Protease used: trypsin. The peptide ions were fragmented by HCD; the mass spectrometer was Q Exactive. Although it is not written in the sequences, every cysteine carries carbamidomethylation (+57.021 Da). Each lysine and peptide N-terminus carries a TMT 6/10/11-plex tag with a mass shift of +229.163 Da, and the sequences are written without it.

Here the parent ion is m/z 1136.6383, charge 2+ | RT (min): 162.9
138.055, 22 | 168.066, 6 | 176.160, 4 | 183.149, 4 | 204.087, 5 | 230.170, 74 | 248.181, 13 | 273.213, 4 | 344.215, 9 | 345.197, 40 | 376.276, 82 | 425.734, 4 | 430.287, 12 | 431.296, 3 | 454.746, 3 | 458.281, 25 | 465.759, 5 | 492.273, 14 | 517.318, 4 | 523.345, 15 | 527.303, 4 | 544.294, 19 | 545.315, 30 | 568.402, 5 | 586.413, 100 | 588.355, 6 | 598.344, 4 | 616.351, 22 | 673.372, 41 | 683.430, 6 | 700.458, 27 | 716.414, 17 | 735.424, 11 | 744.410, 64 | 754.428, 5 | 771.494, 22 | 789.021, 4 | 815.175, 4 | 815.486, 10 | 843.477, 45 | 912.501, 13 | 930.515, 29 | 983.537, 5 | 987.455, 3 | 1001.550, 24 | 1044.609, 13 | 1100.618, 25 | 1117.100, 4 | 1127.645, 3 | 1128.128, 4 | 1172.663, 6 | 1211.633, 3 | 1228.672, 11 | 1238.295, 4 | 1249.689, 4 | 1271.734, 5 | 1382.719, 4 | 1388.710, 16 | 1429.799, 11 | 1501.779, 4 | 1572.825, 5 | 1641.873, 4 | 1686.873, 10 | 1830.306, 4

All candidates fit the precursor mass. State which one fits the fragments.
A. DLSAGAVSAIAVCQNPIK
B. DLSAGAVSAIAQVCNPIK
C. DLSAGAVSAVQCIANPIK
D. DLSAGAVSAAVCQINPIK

Choice C, DLSAGAVSAVQCIANPIK.

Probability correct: 99%
Identified fragments: y3 (586.413), y1 (376.276), tag ion (230.170), b6 (744.410), b7 (843.477), b5 (673.372), b1 (345.197), b3 (545.315), b8 (930.515), y4 (700.458), b2 (458.281), b10 (1100.618), b9 (1001.550), y5 (771.494), b4 (616.351), a6 (716.414), b12 (1388.710), y7 (1044.609), b8-H2O (912.501), a2 (430.287), b11 (1228.672), y11 (1429.799), b15 (1686.873), a7 (815.486), y8 (1172.663), a4 (588.355), y4-NH3 (683.430), b14 (1572.825), y3-H2O (568.402), b9-H2O (983.537), y9 (1271.734), p-NH3^2 (1128.128), a3 (517.318), b13 (1501.779), b3-H2O (527.303), b4-H2O (598.344), p-H2O^2 (1127.645)